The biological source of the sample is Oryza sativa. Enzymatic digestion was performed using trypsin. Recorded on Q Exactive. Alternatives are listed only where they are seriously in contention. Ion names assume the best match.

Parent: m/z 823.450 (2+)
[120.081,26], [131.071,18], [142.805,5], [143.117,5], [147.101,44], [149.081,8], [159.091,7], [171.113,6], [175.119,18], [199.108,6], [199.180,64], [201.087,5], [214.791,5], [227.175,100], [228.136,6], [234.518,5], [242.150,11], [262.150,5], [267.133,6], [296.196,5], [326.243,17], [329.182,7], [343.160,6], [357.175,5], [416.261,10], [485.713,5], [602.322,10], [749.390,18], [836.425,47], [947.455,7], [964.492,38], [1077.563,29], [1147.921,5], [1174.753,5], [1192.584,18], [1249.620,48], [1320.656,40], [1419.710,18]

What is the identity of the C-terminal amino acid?
Arginine, symbol R.

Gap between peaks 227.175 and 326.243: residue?
The match is valine (V): gap 99.068, residue mass 99.068.

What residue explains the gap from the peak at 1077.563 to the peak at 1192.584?
Gap of 115.021 observed, consistent with residue mass 115.027 for aspartate (D).

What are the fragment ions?
175.119 [y1], 416.261 [y3], 602.322 [y5], 749.390 [y6], 836.425 [y7], 964.492 [y8], 1077.563 [y9], 1192.584 [y10], 1249.620 [y11], 1320.656 [y12], 1419.710 [y13], 227.175 [b2], 326.243 [b3], 947.455 [y8-17], 199.180 [a2], 143.117 [int VA-28], 171.113 [int VA], 228.136 [int VAG], 242.150 [int LQ], 329.182 [int LQS], 343.160 [int VAGD], 357.175 [int DLQ], 120.081 [imm F]

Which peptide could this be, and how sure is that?
LLVAGDLQSFGEQLR
Confidence: confident, 99%

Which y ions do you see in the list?
y1, y3, y5, y6, y7, y8, y9, y10, y11, y12 and y13.

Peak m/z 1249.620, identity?
m/z: 1249.620 | Ion: y11 | Description: the last 11 residues (GDLQSFGEQLR), charge 1+